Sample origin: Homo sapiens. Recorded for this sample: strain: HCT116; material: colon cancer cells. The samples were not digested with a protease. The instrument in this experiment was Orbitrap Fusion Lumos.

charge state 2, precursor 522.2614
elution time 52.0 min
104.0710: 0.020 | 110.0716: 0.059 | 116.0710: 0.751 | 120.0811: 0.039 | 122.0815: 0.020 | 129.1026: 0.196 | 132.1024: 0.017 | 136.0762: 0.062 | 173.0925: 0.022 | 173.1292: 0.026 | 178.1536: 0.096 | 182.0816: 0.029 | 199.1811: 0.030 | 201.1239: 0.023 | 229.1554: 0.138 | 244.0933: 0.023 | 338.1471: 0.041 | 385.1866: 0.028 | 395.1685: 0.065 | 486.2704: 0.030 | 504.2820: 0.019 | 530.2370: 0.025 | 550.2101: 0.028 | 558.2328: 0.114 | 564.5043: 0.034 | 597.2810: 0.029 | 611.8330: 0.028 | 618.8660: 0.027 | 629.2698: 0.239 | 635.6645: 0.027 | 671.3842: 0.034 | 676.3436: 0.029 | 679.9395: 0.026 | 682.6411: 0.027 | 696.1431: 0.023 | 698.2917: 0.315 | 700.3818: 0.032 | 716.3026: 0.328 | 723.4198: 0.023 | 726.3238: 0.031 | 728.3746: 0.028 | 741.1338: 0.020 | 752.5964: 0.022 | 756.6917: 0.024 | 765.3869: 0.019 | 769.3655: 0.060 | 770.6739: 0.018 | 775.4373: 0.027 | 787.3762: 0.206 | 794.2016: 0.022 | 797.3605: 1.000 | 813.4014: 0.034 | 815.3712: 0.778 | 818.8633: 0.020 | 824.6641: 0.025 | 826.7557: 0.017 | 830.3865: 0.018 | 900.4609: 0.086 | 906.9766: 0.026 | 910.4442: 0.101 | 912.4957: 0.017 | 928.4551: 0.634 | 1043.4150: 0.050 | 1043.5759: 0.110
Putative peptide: AEHGYASVLP
Confidence: 0.99
Alternative assignments: nothing close
Modifications: none; Molecular formula: C47H70N12O15; Theoretical neutral mass: 1042.5084 Da; Error: -0.1 ppm; Intensity explained: 76%; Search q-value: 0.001; Protein: Max dimerization protein 4 (MXD4, Q14582); Precursor neutral mass: 1042.508 Da
Ions assigned:
* 797.3605 = b8-H2O
* 815.3712 = b8
* 116.0710 = y1
* 928.4551 = b9
* 716.3026 = b7
* 698.2917 = b7-H2O
* 629.2698 = b6
* 787.3762 = a8
* 229.1554 = y2
* 558.2328 = b5
* 910.4442 = b9-H2O
* 900.4609 = a9
* 395.1685 = b4
* 136.0762 = Y immonium
* 110.0716 = H immonium
* 338.1471 = b3
* 530.2370 = a5
* 173.0925 = a2